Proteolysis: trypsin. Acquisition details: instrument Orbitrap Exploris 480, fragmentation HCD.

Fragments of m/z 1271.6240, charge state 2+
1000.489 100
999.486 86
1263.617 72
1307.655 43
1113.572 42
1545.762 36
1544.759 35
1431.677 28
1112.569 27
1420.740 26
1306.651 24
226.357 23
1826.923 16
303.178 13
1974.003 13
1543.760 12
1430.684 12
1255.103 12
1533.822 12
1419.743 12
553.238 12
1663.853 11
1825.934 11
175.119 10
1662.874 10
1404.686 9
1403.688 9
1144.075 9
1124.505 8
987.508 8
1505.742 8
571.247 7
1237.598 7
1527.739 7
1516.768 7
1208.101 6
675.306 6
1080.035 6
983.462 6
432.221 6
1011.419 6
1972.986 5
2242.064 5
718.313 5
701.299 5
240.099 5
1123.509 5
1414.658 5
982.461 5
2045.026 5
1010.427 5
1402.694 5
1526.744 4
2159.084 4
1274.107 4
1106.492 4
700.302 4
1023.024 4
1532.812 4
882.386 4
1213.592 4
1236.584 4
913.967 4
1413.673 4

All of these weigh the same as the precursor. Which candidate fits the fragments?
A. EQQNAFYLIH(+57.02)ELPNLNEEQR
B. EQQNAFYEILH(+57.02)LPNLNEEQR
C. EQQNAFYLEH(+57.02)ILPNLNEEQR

EQQNAFYEILH(+57.02)LPNLNEEQR (B). b and y ions matched in the spectrum: 10 for A, 16 for B and 12 for C.

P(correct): 0.90
Fragment matches:
y1	175.119
b2-H2O	240.099
y2	303.178
y3	432.221
b5-H2O	553.238
b5	571.247
y5	675.306
b6-H2O	700.302
b6	718.313
y8-NH3	982.461
y8-NH3 iso1	983.462
y8	999.486
y8 iso1	1000.489
b8	1010.427
b9-NH3	1106.492
y9	1112.569
b9	1123.509
b10	1236.584
y10	1306.651
y11-NH3	1402.694
y11	1419.743
b11	1430.684
b12-NH3	1526.744
b12-NH3 iso1	1527.739
y12	1532.812
b12	1543.760